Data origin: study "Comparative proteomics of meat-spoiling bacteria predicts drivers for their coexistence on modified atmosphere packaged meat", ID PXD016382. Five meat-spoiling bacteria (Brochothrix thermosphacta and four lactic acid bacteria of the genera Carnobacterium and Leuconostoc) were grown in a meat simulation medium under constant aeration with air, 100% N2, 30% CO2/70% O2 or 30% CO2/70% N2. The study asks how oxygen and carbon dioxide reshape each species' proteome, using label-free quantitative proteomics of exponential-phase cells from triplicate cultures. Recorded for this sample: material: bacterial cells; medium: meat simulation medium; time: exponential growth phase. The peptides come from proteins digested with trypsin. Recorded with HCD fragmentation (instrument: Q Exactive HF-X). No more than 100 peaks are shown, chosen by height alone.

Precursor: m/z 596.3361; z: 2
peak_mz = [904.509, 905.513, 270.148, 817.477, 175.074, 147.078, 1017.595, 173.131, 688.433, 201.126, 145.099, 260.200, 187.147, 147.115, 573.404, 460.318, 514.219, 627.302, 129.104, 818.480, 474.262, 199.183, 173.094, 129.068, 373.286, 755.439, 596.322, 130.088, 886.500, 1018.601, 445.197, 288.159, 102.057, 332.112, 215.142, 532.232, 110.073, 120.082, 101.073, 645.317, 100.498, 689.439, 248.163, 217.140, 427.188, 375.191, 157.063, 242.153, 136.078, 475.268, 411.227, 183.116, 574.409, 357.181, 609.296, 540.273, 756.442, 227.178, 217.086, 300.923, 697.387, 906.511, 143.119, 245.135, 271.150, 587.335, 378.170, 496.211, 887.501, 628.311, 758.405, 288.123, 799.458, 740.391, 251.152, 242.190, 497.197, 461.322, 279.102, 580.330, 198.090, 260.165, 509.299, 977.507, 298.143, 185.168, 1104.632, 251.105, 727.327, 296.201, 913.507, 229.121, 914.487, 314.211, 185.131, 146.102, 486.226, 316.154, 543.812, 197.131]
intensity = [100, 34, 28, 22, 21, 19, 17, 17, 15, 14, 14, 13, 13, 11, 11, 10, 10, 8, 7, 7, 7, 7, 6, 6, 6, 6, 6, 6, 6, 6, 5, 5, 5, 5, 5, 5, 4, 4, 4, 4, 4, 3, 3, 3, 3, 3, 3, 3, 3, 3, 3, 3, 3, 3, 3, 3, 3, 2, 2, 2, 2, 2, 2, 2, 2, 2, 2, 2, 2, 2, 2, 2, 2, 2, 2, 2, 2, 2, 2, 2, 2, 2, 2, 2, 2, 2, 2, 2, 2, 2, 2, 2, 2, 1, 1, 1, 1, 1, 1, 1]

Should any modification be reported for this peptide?
None.

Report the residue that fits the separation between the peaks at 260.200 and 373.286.
Gap: 113.086 | Match: leucine or isoleucine (L/I) | Residue mass: 113.084

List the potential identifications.
SSISEDLSILK (very strong, 99%)

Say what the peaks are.
- E immonium, 102.057
- y1-H2O, 129.104
- y1-NH3, 130.088
- a2, 147.078
- y1, 147.115
- b2-H2O, 157.063
- internal SI-CO, 173.131
- b2, 175.074
- internal SI-H2O, 183.116
- internal IL-CO, 199.183
- internal SI, 201.126
- internal SE, 217.086
- internal IL, 227.178
- internal DL, 229.121
- y2-H2O, 242.190
- a3, 260.165
- y2, 260.200
- b3-H2O, 270.148
- b3-H2O isotope, 271.150
- b3, 288.159
- internal LSI-H2O, 296.201
- internal DLS-H2O, 298.143
- internal LSI, 314.211
- internal DLS, 316.154
- internal SED, 332.112
- b4-H2O, 357.181
- y3, 373.286
- b4, 375.191
- internal ISED, 445.197
- y4, 460.318
- y4 isotope, 461.322
- b5-H2O, 486.226
- y9++, 509.299
- y10-H2O++, 543.812
- y5, 573.404
- y5 isotope, 574.409
- precursor-H2O++, 587.335
- y6, 688.433
- y6 isotope, 689.439
- y7, 817.477
- y7 isotope, 818.480
- y8-H2O, 886.500
- y8-H2O isotope, 887.501
- y8, 904.509
- y8 isotope, 905.513
- y8 2nd isotope, 906.511
- y9, 1017.595
- y9 isotope, 1018.601
- y10, 1104.632

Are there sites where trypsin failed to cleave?
Zero.

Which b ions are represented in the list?
b2, b3 and b4.

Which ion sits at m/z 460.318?
For m/z 460.318, the assignment is y4: the last 4 residues (SILK), charge 1+.

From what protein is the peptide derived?
Pur operon repressor (purR, A0AB35G263, Leuconostoc gelidum), residues 38 to 48; number of other genes with the same peptide: 1.